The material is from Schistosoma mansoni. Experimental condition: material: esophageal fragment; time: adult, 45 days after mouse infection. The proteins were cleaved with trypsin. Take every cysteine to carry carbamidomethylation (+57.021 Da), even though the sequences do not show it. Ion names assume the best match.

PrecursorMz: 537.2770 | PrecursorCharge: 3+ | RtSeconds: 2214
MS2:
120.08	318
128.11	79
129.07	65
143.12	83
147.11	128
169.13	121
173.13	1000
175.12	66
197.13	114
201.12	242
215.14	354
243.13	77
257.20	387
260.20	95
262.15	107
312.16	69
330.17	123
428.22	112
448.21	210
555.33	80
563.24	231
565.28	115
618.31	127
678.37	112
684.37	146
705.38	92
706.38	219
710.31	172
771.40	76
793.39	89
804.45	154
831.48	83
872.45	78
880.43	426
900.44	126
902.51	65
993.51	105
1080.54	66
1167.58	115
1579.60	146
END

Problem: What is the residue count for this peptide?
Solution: A total of 15 residues.

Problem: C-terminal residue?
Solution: Lysine (K).

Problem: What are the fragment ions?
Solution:
y1	147.11
y4	428.22
y5	565.28
y6	678.37
y7	793.39
y8	880.43
y9	993.51
y10	1080.54
y11	1167.58
b2	201.12
b3	330.17
b3-H2O	312.16
a2	173.13
int(IE-CO)	215.14
int(IE)	243.13

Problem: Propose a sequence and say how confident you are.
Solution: SIEISSLSDLHSHGK (confidence 99%)

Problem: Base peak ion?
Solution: Assignment for m/z 173.13: a2, i.e. the first 2 residues (SI), charge 1+, minus CO.